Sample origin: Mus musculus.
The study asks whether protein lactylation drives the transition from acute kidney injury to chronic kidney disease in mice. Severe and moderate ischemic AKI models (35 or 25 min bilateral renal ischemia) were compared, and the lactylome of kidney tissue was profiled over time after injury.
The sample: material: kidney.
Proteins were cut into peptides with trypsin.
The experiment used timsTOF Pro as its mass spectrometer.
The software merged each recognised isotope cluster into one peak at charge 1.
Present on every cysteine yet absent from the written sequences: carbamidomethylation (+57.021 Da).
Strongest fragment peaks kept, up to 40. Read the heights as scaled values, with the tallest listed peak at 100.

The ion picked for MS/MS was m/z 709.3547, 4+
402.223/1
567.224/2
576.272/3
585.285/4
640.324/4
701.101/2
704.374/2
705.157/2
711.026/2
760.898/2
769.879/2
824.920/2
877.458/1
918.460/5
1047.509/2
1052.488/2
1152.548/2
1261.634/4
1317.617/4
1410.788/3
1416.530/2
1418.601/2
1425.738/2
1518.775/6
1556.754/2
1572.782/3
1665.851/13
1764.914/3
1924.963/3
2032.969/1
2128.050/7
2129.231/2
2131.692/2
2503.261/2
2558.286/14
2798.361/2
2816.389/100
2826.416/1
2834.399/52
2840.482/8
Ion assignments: 704.374: y_6; 402.223: y_7(2+); 918.460: y_8; 1047.509: y_9; 1261.634: y_10; 1518.775: y_13; 1665.851: y_14; 1764.914: y_15; 2558.286: y_23; 640.324: y_23(4+); 585.285: b_11(2+); 711.026: b_19(3+); 824.920: y_14-NH3(2+); 567.224: b_6-H2O; 1052.488: b_10-H2O; 1152.548: b_11-NH3; 576.272: b_11-H2O(2+); 1556.754: b_15-NH3; 2834.399: p
Likeliest peptide: EFGGGHIKDEVFGTVK[hydroxyisobutyryl]EDVSLHGYK
P(correct): 40%
Alternative assignments: other (prob. 60%)
Measured neutral mass: 2833.390 Da